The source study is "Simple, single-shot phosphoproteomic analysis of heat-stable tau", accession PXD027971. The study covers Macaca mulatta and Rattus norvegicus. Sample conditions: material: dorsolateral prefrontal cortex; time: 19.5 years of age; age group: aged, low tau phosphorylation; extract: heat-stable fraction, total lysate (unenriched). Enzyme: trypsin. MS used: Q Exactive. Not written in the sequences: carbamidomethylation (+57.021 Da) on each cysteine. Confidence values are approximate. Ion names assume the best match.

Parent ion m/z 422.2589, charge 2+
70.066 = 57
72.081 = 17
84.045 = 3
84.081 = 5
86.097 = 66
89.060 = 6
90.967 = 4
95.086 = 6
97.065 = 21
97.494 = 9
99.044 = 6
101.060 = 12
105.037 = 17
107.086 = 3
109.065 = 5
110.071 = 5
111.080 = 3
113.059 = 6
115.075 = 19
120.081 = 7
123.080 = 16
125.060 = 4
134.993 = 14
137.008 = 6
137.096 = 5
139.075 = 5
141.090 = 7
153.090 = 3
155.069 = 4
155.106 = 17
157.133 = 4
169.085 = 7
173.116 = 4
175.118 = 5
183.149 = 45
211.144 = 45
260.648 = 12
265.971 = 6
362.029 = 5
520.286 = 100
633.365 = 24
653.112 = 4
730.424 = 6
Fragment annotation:
imm. P: 70.066
imm. L/I: 86.097
imm. F: 120.081
y1: 175.118
a2: 183.149
b2: 211.144
y4 2+: 260.648
y4: 520.286
y5: 633.365
y6: 730.424
What it could be:
* LPLPTFR (confidence 85%)
Modifications: none
Calculated mass: 842.5014 Da
Backbone bonds with an ion: 4 of 6
Precursor neutral mass: 842.503 Da
Order taken from the database: P4-F6